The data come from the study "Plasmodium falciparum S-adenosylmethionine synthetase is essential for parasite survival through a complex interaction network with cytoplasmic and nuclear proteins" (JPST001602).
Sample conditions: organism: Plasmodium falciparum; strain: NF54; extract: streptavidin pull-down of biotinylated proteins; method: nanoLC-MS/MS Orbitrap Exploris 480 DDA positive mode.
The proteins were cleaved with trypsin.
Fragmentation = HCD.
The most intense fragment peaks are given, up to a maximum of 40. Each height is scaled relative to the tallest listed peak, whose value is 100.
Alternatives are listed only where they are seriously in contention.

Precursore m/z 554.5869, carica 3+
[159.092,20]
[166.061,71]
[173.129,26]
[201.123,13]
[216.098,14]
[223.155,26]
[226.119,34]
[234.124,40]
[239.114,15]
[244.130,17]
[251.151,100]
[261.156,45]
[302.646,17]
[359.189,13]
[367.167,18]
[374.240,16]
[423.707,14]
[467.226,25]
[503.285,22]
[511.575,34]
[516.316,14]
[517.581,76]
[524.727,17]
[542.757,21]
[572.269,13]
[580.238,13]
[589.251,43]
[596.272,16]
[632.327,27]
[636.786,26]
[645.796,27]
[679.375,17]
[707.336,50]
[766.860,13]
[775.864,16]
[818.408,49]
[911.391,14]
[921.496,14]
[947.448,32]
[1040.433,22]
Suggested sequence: NEDSSNIHFDENIK
How sure: weak
Precursor neutral mass: 1660.739 Da
Explained peaks: 216.098 [a2], 374.240 [y3], 503.285 [y4], 580.238 [b10^2]